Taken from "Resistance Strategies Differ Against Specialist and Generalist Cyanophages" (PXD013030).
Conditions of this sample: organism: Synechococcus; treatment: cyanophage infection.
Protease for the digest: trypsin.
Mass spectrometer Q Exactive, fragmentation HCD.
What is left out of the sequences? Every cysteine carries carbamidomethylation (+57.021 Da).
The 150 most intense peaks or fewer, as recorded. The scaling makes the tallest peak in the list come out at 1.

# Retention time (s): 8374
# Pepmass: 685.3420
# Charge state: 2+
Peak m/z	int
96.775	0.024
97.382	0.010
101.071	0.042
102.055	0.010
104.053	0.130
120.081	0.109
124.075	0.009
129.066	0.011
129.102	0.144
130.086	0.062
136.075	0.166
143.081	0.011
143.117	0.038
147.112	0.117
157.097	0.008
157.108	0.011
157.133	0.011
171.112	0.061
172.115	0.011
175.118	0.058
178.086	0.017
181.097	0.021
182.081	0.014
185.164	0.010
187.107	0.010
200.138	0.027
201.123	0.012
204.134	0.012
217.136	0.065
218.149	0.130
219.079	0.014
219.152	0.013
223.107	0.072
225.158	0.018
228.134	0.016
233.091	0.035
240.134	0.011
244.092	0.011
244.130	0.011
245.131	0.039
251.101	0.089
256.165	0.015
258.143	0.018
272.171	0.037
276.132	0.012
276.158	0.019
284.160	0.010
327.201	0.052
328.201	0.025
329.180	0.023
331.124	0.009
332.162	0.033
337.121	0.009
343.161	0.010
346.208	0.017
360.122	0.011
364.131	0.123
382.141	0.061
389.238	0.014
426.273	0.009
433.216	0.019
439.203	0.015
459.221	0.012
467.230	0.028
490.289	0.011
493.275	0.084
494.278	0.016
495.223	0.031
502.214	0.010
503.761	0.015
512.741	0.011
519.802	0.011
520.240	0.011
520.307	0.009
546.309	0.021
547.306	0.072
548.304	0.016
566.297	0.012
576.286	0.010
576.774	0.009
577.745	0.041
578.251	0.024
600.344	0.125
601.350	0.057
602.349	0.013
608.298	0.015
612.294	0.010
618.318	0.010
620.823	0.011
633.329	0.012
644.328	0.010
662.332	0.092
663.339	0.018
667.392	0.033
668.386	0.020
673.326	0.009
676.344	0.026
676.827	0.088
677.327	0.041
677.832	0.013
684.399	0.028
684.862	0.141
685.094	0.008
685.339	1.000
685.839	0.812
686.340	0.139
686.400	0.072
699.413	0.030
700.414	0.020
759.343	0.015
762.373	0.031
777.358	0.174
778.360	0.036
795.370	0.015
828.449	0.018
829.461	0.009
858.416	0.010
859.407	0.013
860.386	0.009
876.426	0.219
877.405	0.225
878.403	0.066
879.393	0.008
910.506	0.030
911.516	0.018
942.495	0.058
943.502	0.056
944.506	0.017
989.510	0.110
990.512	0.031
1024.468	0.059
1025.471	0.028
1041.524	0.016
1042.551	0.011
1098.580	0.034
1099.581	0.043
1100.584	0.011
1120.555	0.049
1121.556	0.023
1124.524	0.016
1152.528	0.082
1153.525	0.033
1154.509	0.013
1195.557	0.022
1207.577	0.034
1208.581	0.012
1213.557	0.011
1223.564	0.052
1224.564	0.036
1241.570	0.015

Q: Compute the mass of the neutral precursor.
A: 1368.669 Da, obtained as 2 × (m/z − 1.00728).

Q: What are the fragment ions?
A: 147.112 [y(1) +K] | 218.149 [y(2) +A] | 346.208 [y(3) +Q] | 493.275 [y(4) +F] | 608.298 [y(5) +D] | 1213.557 [y(10)] | 433.216 [b(3) +RFE] | 546.309 [b(4) +L] | 633.329 [b(5) +S] | 762.373 [b(6) +E] | 877.405 [b(7) +D] | 439.203 [b(7)^2] | 1024.468 [b(8) +F] | 512.741 [b(8)^2] | 1152.528 [b(9) +Q] | 576.774 [b(9)^2] | 1223.564 [b(10) +A] | 612.294 [b(10)^2] | 129.102 [y(1)-18] | 130.086 [y(1)-17] | 200.138 [y(2)-18] | 201.123 [y(2)-17] | 329.180 [y(3)-17] | 1195.557 [y(10)-18] | 859.407 [b(7)-18] | 860.386 [b(7)-17] | 676.344 [prec-18^2] | 676.827 [prec-17^2] | 685.339 [prec^2] | 101.071 [Q immonium] | 102.055 [E immonium] | 120.081 [F immonium] | 219.152 [y(2) 13C] | 494.278 [y(4) 13C] | 677.327 [prec-17^2 13C] | 677.832 [prec-17^2 13C2] | 685.839 [prec^2 13C] | 686.340 [prec^2 13C2] | 878.403 [b(7) 13C] | 1025.471 [b(8) 13C] | 1153.525 [b(9) 13C] | 1224.564 [b(10) 13C]

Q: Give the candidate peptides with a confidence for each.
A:
* RFELSEDFQAK | 99%
Probable co-eluting peptide: VAVGVNEVPSGLAR [z=2] - 171.112 [b(2)] | 175.118 [y(1)] | 327.201 [b(4)] | 600.344 [y(6)] | 699.413 [y(7)] | 828.449 [y(8)] | 942.495 [y(9)] | 1098.580 [y(11)]